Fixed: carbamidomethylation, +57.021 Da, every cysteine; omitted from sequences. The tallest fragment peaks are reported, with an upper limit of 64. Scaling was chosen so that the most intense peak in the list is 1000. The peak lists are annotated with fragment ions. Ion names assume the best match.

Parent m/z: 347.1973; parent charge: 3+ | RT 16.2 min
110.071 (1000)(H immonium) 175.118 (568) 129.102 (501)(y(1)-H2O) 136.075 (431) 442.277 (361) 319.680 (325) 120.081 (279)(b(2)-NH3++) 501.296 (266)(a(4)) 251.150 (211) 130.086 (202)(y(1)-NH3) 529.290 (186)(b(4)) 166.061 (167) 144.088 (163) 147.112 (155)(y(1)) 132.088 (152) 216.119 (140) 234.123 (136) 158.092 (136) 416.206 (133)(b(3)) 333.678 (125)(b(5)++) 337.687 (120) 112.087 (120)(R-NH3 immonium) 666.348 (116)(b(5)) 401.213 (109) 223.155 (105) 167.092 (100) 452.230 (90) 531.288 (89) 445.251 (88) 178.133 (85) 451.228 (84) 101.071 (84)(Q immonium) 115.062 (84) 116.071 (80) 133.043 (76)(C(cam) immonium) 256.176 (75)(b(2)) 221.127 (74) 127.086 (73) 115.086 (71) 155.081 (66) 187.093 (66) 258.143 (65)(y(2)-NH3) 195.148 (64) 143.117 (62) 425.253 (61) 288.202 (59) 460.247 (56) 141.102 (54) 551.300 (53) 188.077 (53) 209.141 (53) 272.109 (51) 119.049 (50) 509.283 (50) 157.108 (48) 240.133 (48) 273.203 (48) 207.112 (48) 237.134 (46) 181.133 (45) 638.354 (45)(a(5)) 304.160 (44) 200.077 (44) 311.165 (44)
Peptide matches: {"RVCLHVQK": "98%"}
PTMs: only the fixed ones | Monoisotopic mass: 1038.5757 Da | Intensity explained: 39% | Cleavages seen: 5 of 7 | Species: Homo sapiens | Specificity: one end was not made by the enzyme | Residues the ladder does not order: R1-V2, V6-Q7

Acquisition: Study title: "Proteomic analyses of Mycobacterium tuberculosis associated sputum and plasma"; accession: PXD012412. Species listed for the study: Mycobacterium tuberculosis and Homo sapiens. Sample conditions: extract: FASP tryptic digest. Protein digestion was performed with trypsin. How were the spectra acquired? On Q Exactive, using HCD.